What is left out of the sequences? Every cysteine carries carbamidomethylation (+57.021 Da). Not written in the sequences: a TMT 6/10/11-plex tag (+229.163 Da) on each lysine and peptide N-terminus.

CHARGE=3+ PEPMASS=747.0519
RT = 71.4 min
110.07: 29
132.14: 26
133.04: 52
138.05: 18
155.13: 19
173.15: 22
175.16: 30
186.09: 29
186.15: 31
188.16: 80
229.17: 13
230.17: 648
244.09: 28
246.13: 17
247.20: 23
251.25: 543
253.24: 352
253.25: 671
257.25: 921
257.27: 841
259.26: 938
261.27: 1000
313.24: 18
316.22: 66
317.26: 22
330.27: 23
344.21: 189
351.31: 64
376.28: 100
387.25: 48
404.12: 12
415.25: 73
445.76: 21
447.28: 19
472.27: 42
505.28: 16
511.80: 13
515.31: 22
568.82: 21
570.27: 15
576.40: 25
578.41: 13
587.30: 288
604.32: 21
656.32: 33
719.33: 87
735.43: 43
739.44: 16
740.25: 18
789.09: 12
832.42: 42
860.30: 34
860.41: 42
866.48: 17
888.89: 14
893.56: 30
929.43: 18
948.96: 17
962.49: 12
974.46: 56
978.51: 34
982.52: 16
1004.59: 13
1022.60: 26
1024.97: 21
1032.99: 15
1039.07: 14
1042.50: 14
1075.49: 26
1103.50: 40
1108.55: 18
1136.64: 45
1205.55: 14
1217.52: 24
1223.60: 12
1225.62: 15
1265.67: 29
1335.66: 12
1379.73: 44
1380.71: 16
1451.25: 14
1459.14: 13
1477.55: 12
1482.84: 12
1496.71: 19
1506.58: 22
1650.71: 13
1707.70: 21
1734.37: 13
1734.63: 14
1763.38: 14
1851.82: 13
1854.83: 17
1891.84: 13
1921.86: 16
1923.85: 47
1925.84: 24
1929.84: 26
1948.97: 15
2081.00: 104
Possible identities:
  NAGDCLNENECKK: 0.90
Chemical formula: C83[13C]12H158N23[15N]3O31S2
Calculated mass: 2238.1341 Da
Mass error: -0.1 ppm
Share of listed intensity explained: 23%
Source protein: Leucine-rich repeat-containing protein 59 (MGAL_10B014309, A0A8B6ELV7)
Observed mass: 2238.134 Da
Stretches of unproven order: C5-L6, C11-K12
Peak identities: 376.28: y1, 893.56: y3, 447.28: y3 2+, 1022.60: y4, 511.80: y4 2+, 1136.64: y5, 568.82: y5 2+, 1265.67: y6, 1379.73: y7, 344.21: b1, 415.25: b2, 472.27: b3, 587.30: b4, 860.41: b6, 974.46: b7, 1103.50: b8, 1217.52: b9, 1004.59: y4-H2O, 570.27: b4-NH3, 316.22: a1, 387.25: a2, 832.42: a6, 1075.49: a8, 133.04: C(cam) immonium, 230.17: cleaved tag

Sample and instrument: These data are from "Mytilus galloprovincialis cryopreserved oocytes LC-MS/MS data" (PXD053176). The sample analysed here came from Mytilus galloprovincialis. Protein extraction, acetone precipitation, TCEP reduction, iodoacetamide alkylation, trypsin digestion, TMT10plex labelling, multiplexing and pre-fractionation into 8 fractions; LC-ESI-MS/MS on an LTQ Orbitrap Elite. Recorded for this sample: material: oocytes; multiplexed conditions: seawater control, DMSO 1.5 M, ethylene glycol 1.5 M, each cryoprotectant with flash freezing or monitored slow freezing; fraction: 3. enzyme=trypsin. Instrument = LTQ Orbitrap Elite.